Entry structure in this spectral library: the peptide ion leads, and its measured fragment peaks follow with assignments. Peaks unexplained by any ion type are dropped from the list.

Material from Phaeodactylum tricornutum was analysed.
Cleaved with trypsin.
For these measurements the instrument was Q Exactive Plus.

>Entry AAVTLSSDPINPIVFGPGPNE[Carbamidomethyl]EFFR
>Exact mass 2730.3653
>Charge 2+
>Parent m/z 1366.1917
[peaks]
2276.09 | 11 [y20]
2189.06 | 7 [y19]
2102.03 | 5 [y18]
1987.01 | 60 [y17]
1969.96 | 2 [y17-NH3]
1889.94 | 3 [y16]
1776.86 | 33 [y15]
1759.84 | 3 [y15-NH3]
1662.82 | 100 [y14]
1645.80 | 3 [y14-NH3]
1565.77 | 8 [y13]
1452.68 | 48 [y12]
1353.62 | 93 [y11]
1336.60 | 6 [y11-NH3]
1335.61 | 2 [y11-H2O]
1206.55 | 93 [y10]
1189.53 | 9 [y10-NH3]
1188.55 | 3 [y10-H2O]
1149.53 | 47 [y9]
1132.50 | 3 [y9-NH3]
995.45 | 11 [y7]
955.50 | 6 [b10]
937.49 | 2 [b10-H2O]
898.40 | 2 [y6]
881.39 | 3 [y6-NH3]
824.42 | 3 [b9-H2O]
784.35 | 3 [y5]
745.37 | 16 [b8]
727.36 | 15 [b8-H2O]
634.39 | 7 [int(PINPIV)]
612.33 | 3 [b7-H2O]
598.30 | 3 [y4]
543.31 | 8 [b6]
535.32 | 7 [int(PINPI)]
525.30 | 7 [b6-H2O]
469.25 | 8 [y3]
456.28 | 14 [b5]
440.21 | 2 [int(DPIN)]
438.27 | 21 [b5-H2O]
428.28 | 3 [a5]
403.18 | 3 [int(LSSD)]
343.20 | 23 [b4]
325.19 | 43 [b4-H2O]
322.19 | 7 [y2]
310.21 | 8 [int(PIV)]
302.17 | 2 [int(TLS)]
290.10 | 2 [int(SSD)]
272.16 | 2 [int(AVT)]
254.15 | 6 [int(AVT-H2O)]
242.15 | 12 [b3]
215.14 | 7 [int(TL)]
211.14 | 11 [int(PI)]
201.12 | 10 [int(VT)]
197.13 | 2 [int(TL-H2O)]
187.14 | 3 [int(TL-CO)]
//
Confidence in the match: fairly confident